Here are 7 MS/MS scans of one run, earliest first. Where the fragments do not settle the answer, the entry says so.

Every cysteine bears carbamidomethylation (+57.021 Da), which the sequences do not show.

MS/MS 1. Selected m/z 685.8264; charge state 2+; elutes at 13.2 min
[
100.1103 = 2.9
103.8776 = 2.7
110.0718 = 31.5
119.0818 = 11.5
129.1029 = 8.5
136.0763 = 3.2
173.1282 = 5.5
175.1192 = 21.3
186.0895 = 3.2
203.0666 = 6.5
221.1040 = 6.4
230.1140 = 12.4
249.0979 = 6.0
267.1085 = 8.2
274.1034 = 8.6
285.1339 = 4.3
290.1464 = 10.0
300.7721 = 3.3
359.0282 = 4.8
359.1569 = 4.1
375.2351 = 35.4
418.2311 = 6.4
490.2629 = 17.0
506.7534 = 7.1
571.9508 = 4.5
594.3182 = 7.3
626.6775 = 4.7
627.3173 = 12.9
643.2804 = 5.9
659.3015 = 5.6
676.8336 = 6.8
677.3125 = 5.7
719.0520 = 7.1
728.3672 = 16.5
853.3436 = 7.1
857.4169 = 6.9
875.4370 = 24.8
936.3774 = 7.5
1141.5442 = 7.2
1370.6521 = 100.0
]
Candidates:
1. TQEHFTHN(+0.98)TVR (confident)
Formula: C58H87N19O20
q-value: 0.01
Fragment ions:
110.0718 → H immonium
175.1192 → y(1)
230.1140 → b(2)
249.0979 → int EH-H2O
267.1085 → int EH
285.1339 → int HF
359.1569 → b(3)
375.2351 → y(3)
490.2629 → y(4)
506.7534 → y(8)²⁺
627.3173 → y(5)
643.2804 → b(5)
677.3125 → precursor-NH3²⁺
728.3672 → y(6)
875.4370 → y(7)
1141.5442 → y(9)
1370.6521 → precursor

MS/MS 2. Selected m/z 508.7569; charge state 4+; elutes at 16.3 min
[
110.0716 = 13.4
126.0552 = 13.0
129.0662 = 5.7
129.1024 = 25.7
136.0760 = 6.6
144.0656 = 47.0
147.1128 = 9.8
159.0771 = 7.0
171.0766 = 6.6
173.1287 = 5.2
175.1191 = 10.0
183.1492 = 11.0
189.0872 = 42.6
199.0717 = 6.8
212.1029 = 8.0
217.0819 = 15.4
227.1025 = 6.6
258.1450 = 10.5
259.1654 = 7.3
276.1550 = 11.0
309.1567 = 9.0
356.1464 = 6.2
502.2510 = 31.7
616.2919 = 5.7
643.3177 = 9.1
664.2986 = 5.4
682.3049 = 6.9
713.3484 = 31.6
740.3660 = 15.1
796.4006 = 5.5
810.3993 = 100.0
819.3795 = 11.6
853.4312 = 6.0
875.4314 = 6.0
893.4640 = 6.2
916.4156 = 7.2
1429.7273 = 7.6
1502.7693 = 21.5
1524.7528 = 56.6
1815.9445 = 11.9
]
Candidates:
1. DTGTLN(+0.98)HGSKPLPPNPEEK (likely)
2. DTGTLNHGSKPLPPNPEEK as its M+1 isotope (unlikely)
The 1 Da shift has two readings: isotope or deamidation.
Fragment ions under the best match:
110.0716 → H immonium
129.1024 → y(1)-H2O
147.1128 → y(1)
159.0771 → int TG
189.0872 → a(2)
199.0717 → b(2)-H2O
212.1029 → int PN
217.0819 → b(2)
227.1025 → int PE
258.1450 → y(2)-H2O
276.1550 → y(2)
309.1567 → int PPN
356.1464 → int PEE
502.2510 → y(4)
616.2919 → y(5)
664.2986 → int PPNPEE
713.3484 → y(6)
810.3993 → y(7)

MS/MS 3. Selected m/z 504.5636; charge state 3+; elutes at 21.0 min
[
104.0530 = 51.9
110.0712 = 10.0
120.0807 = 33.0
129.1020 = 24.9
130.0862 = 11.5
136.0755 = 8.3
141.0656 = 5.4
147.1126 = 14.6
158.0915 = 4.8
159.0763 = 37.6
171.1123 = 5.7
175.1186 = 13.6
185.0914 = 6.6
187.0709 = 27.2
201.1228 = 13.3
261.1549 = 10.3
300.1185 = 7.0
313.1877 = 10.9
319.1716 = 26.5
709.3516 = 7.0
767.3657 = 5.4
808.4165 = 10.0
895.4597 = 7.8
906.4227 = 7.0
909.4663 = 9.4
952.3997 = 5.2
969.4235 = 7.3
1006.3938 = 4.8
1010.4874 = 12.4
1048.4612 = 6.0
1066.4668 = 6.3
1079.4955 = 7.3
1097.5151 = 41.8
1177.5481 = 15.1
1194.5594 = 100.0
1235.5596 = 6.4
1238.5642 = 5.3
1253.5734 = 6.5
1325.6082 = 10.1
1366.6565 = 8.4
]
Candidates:
1. DAMPSDANLNSINK and a sodium ion in place of a proton (+21.982 Da), position not fixed by the fragments (possible)
Fragment ions:
104.0530 → M immonium
129.1020 → y(1)-H2O
130.0862 → y(1)-NH3
147.1126 → y(1)
159.0763 → a(2)
185.0914 → int PS
187.0709 → b(2)
201.1228 → int SI
261.1549 → y(2)
1010.4874 → y(9)
1097.5151 → y(10)
1177.5481 → y(11)-NH3
1194.5594 → y(11)
1325.6082 → y(12)

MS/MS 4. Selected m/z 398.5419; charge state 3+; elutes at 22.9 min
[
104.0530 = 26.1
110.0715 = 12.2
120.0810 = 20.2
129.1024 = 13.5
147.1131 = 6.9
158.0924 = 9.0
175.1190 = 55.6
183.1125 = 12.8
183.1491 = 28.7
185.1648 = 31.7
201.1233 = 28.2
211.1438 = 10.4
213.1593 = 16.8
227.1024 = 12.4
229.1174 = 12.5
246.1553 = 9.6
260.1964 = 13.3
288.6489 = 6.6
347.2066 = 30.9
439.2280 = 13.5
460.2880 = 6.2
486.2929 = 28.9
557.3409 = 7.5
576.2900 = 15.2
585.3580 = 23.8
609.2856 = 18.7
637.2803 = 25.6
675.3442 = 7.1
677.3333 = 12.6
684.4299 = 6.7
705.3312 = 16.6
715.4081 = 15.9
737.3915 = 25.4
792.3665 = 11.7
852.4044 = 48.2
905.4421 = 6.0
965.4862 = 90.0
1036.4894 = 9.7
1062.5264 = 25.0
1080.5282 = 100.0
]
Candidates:
1. LDIDSAPITAR with a sodium ion in place of a proton (+21.982 Da); the site is not settled (probable)
Fragment ions:
158.0924 → y(1)-NH3
175.1190 → y(1)
183.1491 → int PI-CO
201.1233 → a(2)
211.1438 → int PI
229.1174 → b(2)
246.1553 → y(2)
347.2066 → y(3)
460.2880 → y(4)
557.3409 → y(5)
609.2856 → a(6)
637.2803 → b(6)
715.4081 → y(7)
1062.5264 → y(10)-H2O
1080.5282 → y(10)

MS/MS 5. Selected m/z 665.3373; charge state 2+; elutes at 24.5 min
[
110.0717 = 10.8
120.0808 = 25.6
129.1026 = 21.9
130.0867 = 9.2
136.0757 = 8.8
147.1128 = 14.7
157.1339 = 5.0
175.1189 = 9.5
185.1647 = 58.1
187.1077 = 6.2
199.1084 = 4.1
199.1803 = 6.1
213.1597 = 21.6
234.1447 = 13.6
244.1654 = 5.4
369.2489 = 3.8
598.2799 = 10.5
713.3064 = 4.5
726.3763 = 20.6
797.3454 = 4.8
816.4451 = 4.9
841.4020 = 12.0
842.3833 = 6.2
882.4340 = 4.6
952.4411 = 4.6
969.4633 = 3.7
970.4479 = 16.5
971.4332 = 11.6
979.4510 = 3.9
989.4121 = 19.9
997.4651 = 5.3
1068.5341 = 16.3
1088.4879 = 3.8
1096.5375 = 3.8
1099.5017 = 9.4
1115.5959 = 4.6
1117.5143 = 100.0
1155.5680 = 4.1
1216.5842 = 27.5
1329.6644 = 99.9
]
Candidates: unknown

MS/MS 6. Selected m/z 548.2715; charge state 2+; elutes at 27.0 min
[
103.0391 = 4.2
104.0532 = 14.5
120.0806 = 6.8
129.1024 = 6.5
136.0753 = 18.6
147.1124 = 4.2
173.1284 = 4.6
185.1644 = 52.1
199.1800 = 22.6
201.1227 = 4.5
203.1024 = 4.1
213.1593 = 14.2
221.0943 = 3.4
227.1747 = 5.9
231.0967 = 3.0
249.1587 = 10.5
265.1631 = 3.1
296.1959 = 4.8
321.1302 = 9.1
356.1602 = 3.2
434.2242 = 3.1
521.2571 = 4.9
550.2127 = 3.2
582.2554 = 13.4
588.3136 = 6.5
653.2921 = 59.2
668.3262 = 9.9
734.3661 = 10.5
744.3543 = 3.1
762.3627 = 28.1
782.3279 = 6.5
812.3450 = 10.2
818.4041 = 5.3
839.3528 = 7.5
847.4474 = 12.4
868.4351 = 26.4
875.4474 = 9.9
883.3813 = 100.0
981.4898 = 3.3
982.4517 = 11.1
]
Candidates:
1. LVTEPAEIMA + a sodium ion in place of a proton (+21.982 Da) (site open) (probable)
Fragment ions:
104.0532 → M immonium
173.1284 → int VT-CO
185.1644 → a(2)
201.1227 → int VT
203.1024 → int TE-CO
213.1593 → b(2)
221.0943 → y(2)
231.0967 → int TE
296.1959 → b(3)-H2O
653.2921 → y(6)
734.3661 → a(7)
744.3543 → b(7)-H2O
762.3627 → b(7)
782.3279 → y(7)
847.4474 → a(8)
875.4474 → b(8)
883.3813 → y(8)
982.4517 → y(9)

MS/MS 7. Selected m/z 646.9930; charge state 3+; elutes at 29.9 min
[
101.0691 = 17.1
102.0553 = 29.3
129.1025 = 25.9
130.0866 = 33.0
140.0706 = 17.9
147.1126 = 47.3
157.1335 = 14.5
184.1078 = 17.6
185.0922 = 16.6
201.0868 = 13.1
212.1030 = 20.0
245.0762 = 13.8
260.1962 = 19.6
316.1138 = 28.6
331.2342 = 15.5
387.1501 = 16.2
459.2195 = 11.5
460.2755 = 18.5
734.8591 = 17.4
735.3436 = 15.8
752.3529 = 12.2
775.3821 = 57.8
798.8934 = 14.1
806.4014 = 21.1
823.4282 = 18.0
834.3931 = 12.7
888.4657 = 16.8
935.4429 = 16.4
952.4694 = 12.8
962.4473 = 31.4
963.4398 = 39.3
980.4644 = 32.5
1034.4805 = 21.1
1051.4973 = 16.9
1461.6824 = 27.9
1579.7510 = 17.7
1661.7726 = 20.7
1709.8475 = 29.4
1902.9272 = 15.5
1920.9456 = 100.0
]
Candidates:
1. QTLQSATVEAIEADEAIK with a sodium ion in place of a proton (+21.982 Da); the site is not settled (probable)
Fragment ions:
101.0691 → a(1)
102.0553 → E immonium
129.1025 → y(1)-H2O
130.0866 → y(1)-NH3
147.1126 → y(1)
201.0868 → int EA
212.1030 → b(2)-H2O
245.0762 → int DE
260.1962 → y(2)
316.1138 → int EAD
331.2342 → y(3)
387.1501 → int ADEA
460.2755 → y(4)
734.8591 → y(14)²⁺
775.3821 → y(7)
798.8934 → y(15)²⁺
888.4657 → y(8)
952.4694 → a(9)
962.4473 → b(9)-H2O
963.4398 → b(9)-NH3
980.4644 → b(9)
1034.4805 → b(10)-NH3
1051.4973 → b(10)
1461.6824 → b(14)-H2O
1579.7510 → y(15)-NH3
1661.7726 → b(16)-H2O
1709.8475 → y(16)

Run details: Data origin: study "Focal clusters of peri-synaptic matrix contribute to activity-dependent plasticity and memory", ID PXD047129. Sample from Mus musculus. Digestion protease: trypsin. Run on Q Exactive HF.